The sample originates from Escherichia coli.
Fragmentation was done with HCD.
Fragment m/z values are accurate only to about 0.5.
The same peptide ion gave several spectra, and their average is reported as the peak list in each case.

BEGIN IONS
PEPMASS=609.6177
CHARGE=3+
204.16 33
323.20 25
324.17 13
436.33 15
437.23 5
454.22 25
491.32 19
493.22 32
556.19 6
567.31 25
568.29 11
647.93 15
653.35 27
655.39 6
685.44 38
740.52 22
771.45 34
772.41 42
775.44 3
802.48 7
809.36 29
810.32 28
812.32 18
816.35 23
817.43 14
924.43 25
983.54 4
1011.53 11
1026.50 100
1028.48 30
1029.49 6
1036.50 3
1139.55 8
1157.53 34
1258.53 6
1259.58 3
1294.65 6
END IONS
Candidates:
* AYIGQHMPLYC[Carbamidomethyl]SAMGK	confident, 99%
Modifications: carbamidomethylation on C11
Elemental formula: C80H123N21O22S3
Theoretical neutral mass: 1825.8314 Da
Cleavages seen: 7 of 15
Protein: DNA-binding transcriptional repressor YiaJ (yiaJ, P37671)
Position in protein: 146-161
Annotation: y2 at 204.16 | y5 at 493.22 | y11++ at 647.93 | y6 or b6-NH3 at 653.35 | y13++ at 740.52 | b14++ at 812.32 | y7 at 816.35 | y7 iso1 at 817.43 | a9 at 983.54 | b9 at 1011.53 | y9 at 1026.50 | y10-H2O at 1139.55 | y10 at 1157.53 | y11 at 1294.65